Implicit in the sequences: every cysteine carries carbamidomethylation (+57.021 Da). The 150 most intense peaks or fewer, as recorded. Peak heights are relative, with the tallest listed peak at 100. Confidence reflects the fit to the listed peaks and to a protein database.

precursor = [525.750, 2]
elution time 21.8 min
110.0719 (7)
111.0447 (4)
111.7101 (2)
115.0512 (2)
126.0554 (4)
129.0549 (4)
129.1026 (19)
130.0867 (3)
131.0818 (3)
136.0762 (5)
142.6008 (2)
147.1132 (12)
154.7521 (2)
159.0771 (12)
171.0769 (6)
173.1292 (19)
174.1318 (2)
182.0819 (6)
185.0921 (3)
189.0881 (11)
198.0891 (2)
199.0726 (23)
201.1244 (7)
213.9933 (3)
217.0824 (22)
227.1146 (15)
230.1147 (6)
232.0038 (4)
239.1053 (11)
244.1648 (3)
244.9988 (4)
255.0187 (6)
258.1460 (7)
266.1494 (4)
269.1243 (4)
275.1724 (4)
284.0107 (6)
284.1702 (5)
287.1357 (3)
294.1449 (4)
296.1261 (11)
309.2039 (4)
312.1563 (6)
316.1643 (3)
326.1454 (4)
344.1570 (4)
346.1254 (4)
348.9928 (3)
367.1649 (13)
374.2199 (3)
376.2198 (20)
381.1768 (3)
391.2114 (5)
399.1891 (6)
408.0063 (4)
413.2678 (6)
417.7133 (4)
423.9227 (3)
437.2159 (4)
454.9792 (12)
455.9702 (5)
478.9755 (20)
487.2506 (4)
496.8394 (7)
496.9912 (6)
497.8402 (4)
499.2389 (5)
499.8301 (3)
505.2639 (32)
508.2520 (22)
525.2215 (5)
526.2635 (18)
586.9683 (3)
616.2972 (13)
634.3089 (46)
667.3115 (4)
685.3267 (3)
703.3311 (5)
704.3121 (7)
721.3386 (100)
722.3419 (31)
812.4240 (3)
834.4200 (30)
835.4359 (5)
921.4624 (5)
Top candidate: ESLSEETQK
Probability correct: 90%
PTMs: none
Formula: C42H71N11O20
Calculated monoisotopic mass: 1049.4877 Da
Cleavages seen: 8 of 8
Observed mass: 1049.485 Da
Order not fixed by the main ion series: none
Fragment matches: 147.1132 = y_1+ +K, 275.1724 = y_2+ +Q, 376.2198 = y_3+ +T, 505.2639 = y_4+ +E, 634.3089 = y_5+ +E, 721.3386 = y_6+ +S, 834.4200 = y_7+ +L, 417.7133 = y_7++, 921.4624 = y_8+ +S, 217.0824 = b_2+ +ES, 129.1026 = y_1-H2O+, 130.0867 = y_1-NH3+, 258.1460 = y_2-NH3+, 487.2506 = y_4-H2O+, 616.2972 = y_5-H2O+, 703.3311 = y_6-H2O+, 704.3121 = y_6-NH3+, 199.0726 = b_2-H2O+, 312.1563 = b_3-H2O+, 399.1891 = b_4-H2O+, 189.0881 = a_2+, 173.1292 = int. SL-CO, 201.1244 = int. SL, 230.1147 = int. TQ, 346.1254 = int. SEE, 174.1318 = int. SL-CO isotope, 722.3419 = y_6+ isotope

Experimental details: Species sampled: Homo sapiens. Fragmentation: HCD.